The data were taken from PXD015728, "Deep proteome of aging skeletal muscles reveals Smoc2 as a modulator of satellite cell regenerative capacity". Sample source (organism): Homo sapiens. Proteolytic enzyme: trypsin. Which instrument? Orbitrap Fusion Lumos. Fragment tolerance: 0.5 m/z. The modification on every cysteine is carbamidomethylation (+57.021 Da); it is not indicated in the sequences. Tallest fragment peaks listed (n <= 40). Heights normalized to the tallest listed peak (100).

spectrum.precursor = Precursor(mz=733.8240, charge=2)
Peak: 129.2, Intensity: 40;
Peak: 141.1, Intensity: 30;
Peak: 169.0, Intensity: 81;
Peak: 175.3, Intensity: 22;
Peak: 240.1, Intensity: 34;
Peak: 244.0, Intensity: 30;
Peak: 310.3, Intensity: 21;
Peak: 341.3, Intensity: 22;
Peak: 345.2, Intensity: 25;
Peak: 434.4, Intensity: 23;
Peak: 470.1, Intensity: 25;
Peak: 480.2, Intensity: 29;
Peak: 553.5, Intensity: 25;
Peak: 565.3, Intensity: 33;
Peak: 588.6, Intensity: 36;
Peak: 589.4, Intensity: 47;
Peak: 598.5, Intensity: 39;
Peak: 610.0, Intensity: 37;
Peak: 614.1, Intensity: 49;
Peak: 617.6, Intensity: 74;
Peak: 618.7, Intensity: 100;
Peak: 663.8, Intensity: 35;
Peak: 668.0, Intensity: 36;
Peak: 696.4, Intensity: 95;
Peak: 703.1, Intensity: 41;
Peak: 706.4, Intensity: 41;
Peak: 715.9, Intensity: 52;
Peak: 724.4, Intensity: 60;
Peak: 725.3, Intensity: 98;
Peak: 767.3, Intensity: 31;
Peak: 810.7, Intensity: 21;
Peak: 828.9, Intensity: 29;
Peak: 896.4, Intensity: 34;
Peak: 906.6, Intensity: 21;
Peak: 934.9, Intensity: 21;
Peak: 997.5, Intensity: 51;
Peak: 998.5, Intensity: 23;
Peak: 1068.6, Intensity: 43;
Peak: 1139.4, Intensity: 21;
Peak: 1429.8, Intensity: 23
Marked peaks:
129.2 y1-H2O
589.4 b5
617.6 y5
725.3 precursor-H2O++
1068.6 b9
Suggested sequence: TMQIDNFMSHDK
ID confidence: 60%
Runners-up: another sequence or form, probability 40%
Neutral mass: 1465.633 Da